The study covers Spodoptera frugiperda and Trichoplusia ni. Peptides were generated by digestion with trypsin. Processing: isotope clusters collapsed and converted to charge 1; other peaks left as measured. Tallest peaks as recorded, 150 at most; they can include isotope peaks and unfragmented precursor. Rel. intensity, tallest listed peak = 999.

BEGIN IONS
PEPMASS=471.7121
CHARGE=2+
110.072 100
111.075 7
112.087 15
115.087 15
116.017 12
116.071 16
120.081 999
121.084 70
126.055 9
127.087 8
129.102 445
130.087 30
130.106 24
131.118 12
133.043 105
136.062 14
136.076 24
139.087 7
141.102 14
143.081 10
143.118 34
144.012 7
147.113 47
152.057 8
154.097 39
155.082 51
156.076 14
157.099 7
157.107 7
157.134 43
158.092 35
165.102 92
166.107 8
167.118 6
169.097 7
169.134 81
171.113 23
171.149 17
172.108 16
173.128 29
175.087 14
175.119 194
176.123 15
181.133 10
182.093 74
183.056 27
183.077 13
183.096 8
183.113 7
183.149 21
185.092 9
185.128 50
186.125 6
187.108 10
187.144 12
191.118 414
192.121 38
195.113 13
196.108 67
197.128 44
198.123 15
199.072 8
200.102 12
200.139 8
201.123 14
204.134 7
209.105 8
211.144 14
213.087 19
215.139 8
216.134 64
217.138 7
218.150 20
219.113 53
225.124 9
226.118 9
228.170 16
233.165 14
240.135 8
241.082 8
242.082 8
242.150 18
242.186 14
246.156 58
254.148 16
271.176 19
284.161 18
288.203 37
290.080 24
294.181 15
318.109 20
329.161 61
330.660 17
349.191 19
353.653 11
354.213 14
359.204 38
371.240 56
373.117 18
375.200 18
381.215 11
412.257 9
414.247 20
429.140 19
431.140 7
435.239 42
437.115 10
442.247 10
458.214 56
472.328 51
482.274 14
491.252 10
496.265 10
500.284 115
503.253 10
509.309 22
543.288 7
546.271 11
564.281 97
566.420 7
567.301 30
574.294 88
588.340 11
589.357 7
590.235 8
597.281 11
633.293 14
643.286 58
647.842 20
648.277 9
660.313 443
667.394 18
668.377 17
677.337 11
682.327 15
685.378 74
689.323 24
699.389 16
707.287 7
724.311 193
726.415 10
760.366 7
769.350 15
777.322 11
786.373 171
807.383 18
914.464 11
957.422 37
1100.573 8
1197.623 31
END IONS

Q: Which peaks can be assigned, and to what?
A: 112.087 (Imm-R-NH3), 120.081 (Imm-F), 121.084 (Imm-F M+1), 133.043 (Imm-C(cam)), 157.107 (y1-H2O), 158.092 (y1-NH3), 175.119 (y1), 176.123 (y1 M+1), 191.118 (a2), 192.121 (a2 M+1), 219.113 (b2), 271.176 (y2-NH3), 288.203 (y2), 353.653 (y5-H2O++), 371.240 (y3-CH4SO), 435.239 (y3), 437.115 (C(cam)EM(ox) internal), 500.284 (y4-CH4SO), 546.271 (y4-H2O), 564.281 (y4), 660.313 (y5-CH4SO), 707.287 (y5-NH3), 724.311 (y5), 807.383 (y6-CH4SO)

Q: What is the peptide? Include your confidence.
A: AFC(cam)EM(ox)LR, very strong

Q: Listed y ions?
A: y1, y2, y3, y4 and y5.

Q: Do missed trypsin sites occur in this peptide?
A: No site was missed.

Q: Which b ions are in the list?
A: b2.